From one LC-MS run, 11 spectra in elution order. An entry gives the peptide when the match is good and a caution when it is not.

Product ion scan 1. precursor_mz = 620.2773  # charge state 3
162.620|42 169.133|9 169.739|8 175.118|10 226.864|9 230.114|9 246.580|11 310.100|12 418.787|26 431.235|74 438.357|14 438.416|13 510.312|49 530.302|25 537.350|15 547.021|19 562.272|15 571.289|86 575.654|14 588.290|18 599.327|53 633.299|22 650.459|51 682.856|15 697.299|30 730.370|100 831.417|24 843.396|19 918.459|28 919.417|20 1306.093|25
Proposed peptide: MKGDTPVNSTMS[Phospho]VGQAR - 0.90
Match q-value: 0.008
Marked peaks:
| m/z | ion |
|---|---|
| 175.118 | y1 |
| 431.235 | y4 |
| 530.302 | y5 |
| 599.327 | y6-H3PO4 |
| 697.299 | y6 |
| 730.370 | y7-H3PO4 |
| 831.417 | y8-H3PO4 |
| 843.396 | b8 |

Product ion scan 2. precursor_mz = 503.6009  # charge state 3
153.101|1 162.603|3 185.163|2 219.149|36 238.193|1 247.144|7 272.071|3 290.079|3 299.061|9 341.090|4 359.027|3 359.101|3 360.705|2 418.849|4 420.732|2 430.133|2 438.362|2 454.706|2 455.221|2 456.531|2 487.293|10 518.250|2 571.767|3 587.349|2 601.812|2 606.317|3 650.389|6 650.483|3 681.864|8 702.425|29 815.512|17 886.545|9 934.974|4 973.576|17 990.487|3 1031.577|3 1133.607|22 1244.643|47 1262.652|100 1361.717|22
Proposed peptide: FVEC[Carbamidomethyl]SALTQRGLK - 0.99
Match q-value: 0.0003
Marked peaks:
| m/z | ion |
|---|---|
| 219.149 | a2 |
| 247.144 | b2 |
| 272.071 | int(EC[Carbamidomethyl]-H2O) |
| 290.079 | int(EC[Carbamidomethyl]) |
| 487.293 | y9^2 |
| 702.425 | y6 |
| 815.512 | y7 |
| 886.545 | y8 |
| 973.576 | y9 |
| 1133.607 | y10 |
| 1244.643 | y11-H2O |
| 1262.652 | y11 |
| 1361.717 | y12 |

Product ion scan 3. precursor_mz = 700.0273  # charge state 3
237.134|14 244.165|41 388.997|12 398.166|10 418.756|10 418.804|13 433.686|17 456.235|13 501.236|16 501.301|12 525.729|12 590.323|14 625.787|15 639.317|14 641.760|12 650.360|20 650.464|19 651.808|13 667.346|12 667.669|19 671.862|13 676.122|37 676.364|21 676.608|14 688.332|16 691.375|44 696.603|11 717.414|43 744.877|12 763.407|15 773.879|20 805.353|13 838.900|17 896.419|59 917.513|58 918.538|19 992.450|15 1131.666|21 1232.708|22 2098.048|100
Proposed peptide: KHS[Phospho]PQHATTLSLSTLATPK - 0.90
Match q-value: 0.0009
Marked peaks:
| m/z | ion |
|---|---|
| 244.165 | y2 |
| 398.166 | b6^2 |
| 433.686 | b7^2 |
| 525.729 | b9-H2O^2 |
| 625.787 | b11-H2O^2 |
| 717.414 | y7 |
| 1131.666 | y11 |
| 1232.708 | y12 |

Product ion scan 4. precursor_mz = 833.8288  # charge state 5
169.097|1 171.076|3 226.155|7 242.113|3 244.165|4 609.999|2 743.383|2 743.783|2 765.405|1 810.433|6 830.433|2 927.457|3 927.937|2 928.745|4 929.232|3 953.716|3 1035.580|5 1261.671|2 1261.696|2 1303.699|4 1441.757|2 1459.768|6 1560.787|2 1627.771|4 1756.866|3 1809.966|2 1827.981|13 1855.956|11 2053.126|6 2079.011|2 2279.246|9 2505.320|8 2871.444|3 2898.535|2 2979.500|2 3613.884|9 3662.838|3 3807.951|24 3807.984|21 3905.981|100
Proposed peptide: STAPPPPS[Phospho]PEPKPPVTPEPEPKPAVTPTPEPKPAATPEPK - 0.55; alternatively STAPPPPSPEPKPPVT[Phospho]PEPEPKPAVTPTPEPKPAATPEPK - 0.25; alternatively S[Phospho]TAPPPPSPEPKPPVTPEPEPKPAVTPTPEPKPAATPEPK - 0.05
Marked peaks (top candidate):
| m/z | ion |
|---|---|
| 169.097 | int(AP) |
| 171.076 | b2-H2O |
| 226.155 | y2-H2O |
| 242.113 | b3-H2O |
| 244.165 | y2 |
| 609.999 | y18^3 |
| 810.433 | y8 |
| 1035.580 | y10 |
| 1261.671 | y12 |
| 1441.757 | y14-H2O |
| 1459.768 | y14 |
| 1809.966 | y18-H2O |
| 1827.981 | y18 |
| 2053.126 | y20 |
| 2505.320 | y24 |
| 3613.884 | y35-H3PO4 |
| 3807.984 | y37-H3PO4 |
| 3905.981 | y37 |

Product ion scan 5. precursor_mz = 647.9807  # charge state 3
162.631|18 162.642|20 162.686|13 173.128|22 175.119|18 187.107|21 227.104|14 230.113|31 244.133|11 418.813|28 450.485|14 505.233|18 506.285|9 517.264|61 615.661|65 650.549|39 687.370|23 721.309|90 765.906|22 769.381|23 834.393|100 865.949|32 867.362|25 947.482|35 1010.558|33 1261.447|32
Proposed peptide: RLS[Phospho]DTVDKLLSESNER - 0.60; alternatively RLSDT[Phospho]VDKLLSESNER - 0.30
Marked peaks (top candidate):
| m/z | ion |
|---|---|
| 175.119 | y1 |
| 505.233 | y4 |
| 721.309 | y6 |
| 769.381 | b7-H3PO4 |
| 834.393 | y7 |
| 867.362 | b7 |
| 947.482 | y8 |
| 1010.558 | b9-H3PO4 |

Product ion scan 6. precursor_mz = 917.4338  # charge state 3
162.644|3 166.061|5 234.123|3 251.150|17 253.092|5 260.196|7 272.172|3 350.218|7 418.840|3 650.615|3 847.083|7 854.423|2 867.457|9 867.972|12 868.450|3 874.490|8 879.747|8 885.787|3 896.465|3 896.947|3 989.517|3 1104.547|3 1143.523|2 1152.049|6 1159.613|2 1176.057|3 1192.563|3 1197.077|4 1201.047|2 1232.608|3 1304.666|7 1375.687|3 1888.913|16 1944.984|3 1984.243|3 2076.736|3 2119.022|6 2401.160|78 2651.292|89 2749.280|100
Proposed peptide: IHVSDQELQS[Phospho]ASASIDDSRLEELK - 0.35; alternatively IHVSDQELQSAS[Phospho]ASIDDSRLEELK - 0.30; alternatively IHVS[Phospho]DQELQSASASIDDSRLEELK - 0.25
Marked peaks (top candidate):
| m/z | ion |
|---|---|
| 251.150 | b2 |
| 260.196 | y2 |
| 350.218 | b3 |
| 874.490 | y7 |
| 989.517 | y8 |
| 1104.547 | y9 |
| 1152.049 | y21-H3PO4^2 |
| 1197.077 | b22-H3PO4^2 |
| 1201.047 | y21^2 |
| 1304.666 | y11 |
| 1375.687 | y12 |

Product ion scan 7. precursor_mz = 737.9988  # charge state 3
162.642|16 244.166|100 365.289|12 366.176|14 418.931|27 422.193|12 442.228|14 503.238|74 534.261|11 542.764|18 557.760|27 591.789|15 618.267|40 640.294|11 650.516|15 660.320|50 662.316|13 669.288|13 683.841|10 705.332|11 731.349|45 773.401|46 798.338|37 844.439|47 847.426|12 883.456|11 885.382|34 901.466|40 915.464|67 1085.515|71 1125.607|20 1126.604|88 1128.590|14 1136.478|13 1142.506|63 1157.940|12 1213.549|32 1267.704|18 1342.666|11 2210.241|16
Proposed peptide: DLHESSFSLS[Phospho]GAQIDDSVPK - 0.45; alternatively DLHESSFS[Phospho]LSGAQIDDSVPK - 0.35
Marked peaks (top candidate):
| m/z | ion |
|---|---|
| 244.166 | y2 |
| 366.176 | b3 |
| 442.228 | y8-H2O^2 |
| 660.320 | y6 |
| 669.288 | b6 |
| 705.332 | parent-H3PO4^3 |
| 773.401 | y7 |
| 798.338 | b7-H2O |
| 883.456 | y8-H2O |
| 885.382 | b8-H2O |
| 901.466 | y8 |
| 1142.506 | b11-H3PO4 |
| 1213.549 | b12-H3PO4 |

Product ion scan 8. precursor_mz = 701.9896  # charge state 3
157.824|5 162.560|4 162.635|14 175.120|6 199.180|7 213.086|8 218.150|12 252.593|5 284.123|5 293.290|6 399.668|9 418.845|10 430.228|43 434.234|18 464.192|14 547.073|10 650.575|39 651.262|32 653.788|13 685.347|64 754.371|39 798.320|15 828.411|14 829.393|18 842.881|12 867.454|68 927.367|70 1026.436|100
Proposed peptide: RAS[Phospho]GQAFEVILS[Phospho]PSAPDAK - 0.99
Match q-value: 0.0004
Marked peaks:
| m/z | ion |
|---|---|
| 213.086 | int(PD) |
| 218.150 | y2 |
| 284.123 | int(APD) |
| 399.668 | b7^2 |
| 430.228 | y4 |
| 434.234 | y9-H3PO4^2 |
| 464.192 | b8^2 |
| 651.262 | b6 |
| 685.347 | y7 |
| 754.371 | y8-H3PO4 |
| 798.320 | b7 |
| 829.393 | b8-H3PO4 |
| 867.454 | y9-H3PO4 |
| 927.367 | b8 |
| 1026.436 | b9 |

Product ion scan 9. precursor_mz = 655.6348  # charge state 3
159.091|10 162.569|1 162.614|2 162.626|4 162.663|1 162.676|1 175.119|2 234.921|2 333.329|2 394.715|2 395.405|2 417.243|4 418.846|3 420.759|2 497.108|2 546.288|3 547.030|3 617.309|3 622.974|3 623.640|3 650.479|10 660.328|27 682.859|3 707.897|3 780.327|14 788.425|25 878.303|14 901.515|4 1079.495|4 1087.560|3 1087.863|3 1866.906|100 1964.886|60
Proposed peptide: RYS[Phospho]DFEWLKNELER - 0.99
Marked peaks:
| m/z | ion |
|---|---|
| 159.091 | immonium W |
| 175.119 | y1 |
| 394.715 | y6^2 |
| 417.243 | y3 |
| 546.288 | y4 |
| 622.974 | parent-H3PO4^3 |
| 660.328 | y5 |
| 780.327 | b6-H3PO4 |
| 788.425 | y6 |
| 878.303 | b6 |
| 901.515 | y7 |
| 1079.495 | b8-H3PO4 |
| 1964.886 | parent |

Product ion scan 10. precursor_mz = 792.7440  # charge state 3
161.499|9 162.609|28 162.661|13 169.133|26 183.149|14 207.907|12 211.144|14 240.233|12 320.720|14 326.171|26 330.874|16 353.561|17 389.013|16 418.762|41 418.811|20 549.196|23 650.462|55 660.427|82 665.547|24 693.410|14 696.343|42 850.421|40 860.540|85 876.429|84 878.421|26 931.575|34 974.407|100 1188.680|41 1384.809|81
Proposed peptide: RNQDLS[Phospho]PTPVEQASILSLVTK - 0.90
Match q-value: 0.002
Marked peaks:
| m/z | ion |
|---|---|
| 326.171 | int(PVE) |
| 660.427 | y6 |
| 696.343 | b6-H3PO4 |
| 860.540 | y8 |
| 931.575 | y9 |
| 974.407 | b8-H2O |
| 1188.680 | y11 |
| 1384.809 | y13 |

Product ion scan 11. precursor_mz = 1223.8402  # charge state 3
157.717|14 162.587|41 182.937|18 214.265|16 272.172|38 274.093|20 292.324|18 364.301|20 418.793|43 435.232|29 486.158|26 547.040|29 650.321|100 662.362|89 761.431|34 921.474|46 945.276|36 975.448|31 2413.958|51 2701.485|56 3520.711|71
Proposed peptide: KGPDLGEYDPLTQADS[Phospho]EDET[Phospho]EDDDLVLNYPR - 0.30; alternatively KGPDLGEYDPLT[Phospho]QADSEDET[Phospho]EDDDLVLNYPR - 0.15; alternatively KGPDLGEYDPLT[Phospho]QADS[Phospho]EDETEDDDLVLNYPR - 0.10
Marked peaks (top candidate):
| m/z | ion |
|---|---|
| 272.172 | y2 |
| 435.232 | y3 |
| 662.362 | y5 |
| 761.431 | y6 |
| 975.448 | b9 |

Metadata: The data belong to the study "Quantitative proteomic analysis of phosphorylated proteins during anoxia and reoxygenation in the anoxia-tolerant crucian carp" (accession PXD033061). Sampled organism(s): Carassius carassius. Sample conditions: material: brain; extract: phosphopeptides (TiO2 enrichment). Digestion: trypsin. Mass spectrometer: Q Exactive.